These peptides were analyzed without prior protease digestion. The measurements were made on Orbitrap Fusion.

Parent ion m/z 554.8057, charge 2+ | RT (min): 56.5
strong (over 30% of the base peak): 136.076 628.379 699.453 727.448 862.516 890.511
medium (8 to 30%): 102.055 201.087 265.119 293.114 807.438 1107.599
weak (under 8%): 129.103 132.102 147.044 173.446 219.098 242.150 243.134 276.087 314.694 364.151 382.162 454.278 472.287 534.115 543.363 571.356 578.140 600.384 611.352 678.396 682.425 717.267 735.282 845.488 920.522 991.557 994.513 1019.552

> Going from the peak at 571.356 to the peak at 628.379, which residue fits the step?
The gap amounts to 57.023; the matching residue is glycine (G) at residue mass 57.021.

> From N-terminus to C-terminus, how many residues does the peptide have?
The peptide is 10 residues long.

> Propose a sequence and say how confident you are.
* RTITVGVYEA, probability 99%

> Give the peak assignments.
727.448  b7+
699.453  a7+
862.516  a8+
628.379  b6+
890.511  b8+
136.076  Imm-Y
201.087  y2-H2O+
293.114  internal YE
265.119  internal YE-CO
102.055  Imm-E
543.363  a5+
571.356  b5+
472.287  b4+
991.557  a9+
1019.552  b9+
600.384  a6+
611.352  b6-NH3+
314.694  b6++
364.151  y3-H2O+
454.278  b4-H2O+
219.098  y2+
382.162  y3+

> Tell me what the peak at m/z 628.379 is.
m/z: 628.379 | Ion: b6+ | Description: the first 6 residues (RTITVG), charge 1+

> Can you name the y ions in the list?
y2 and y3.

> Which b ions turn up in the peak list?
b4, b5, b6, b7, b8 and b9.

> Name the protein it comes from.
Growth arrest and DNA damage-inducible protein GADD45 alpha (GADD45A, P24522), residues 34 to 43.